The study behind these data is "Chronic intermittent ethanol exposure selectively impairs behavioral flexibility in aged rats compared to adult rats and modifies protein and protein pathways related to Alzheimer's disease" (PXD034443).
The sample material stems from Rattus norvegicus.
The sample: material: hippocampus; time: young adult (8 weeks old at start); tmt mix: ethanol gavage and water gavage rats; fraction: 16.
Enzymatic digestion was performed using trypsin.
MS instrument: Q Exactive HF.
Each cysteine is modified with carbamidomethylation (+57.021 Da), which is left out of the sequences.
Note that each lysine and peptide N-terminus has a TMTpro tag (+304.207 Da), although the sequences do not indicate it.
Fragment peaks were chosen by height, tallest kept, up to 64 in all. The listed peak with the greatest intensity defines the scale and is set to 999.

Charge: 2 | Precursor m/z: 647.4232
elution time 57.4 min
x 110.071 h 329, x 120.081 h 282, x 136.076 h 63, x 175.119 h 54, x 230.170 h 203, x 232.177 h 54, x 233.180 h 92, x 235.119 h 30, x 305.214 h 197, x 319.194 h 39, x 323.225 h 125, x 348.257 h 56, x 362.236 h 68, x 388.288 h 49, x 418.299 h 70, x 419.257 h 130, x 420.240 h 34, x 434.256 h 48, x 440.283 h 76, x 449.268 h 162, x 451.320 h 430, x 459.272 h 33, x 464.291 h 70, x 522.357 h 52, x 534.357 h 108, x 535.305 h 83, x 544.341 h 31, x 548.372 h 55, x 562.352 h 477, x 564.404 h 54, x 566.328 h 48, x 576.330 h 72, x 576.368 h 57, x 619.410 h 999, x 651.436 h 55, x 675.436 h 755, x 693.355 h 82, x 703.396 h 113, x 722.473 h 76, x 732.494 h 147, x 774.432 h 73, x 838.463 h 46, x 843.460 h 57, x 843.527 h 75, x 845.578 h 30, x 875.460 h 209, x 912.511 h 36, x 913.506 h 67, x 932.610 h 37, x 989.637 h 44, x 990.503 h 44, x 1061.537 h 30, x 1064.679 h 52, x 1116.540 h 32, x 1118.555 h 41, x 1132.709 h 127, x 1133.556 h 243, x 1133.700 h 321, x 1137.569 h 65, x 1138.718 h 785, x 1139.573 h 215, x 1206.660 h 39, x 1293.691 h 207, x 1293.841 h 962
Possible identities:
  GSLLPAK (highly likely)
  GSILPAK (less likely)
Mass alone cannot separate the I and L versions.
Calculated monoisotopic mass: 1292.8313 Da
Error: +0.4 ppm
Matched intensity: 46%
Backbone bonds with an ion: 6 of 6
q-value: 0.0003
Peak assignments (first sequence):
* 305.214 = cleaved tag
* 362.236 = b1+
* 449.268 = b2+
* 451.320 = y1+
* 522.357 = y2+
* 534.357 = a3+
* 544.341 = b3-H2O+
* 562.352 = b3+
* 619.410 = y3+
* 675.436 = b4+
* 732.494 = y4+
* 843.527 = b6+
* 845.578 = y5+
* 932.610 = y6+
* 1293.841 = p+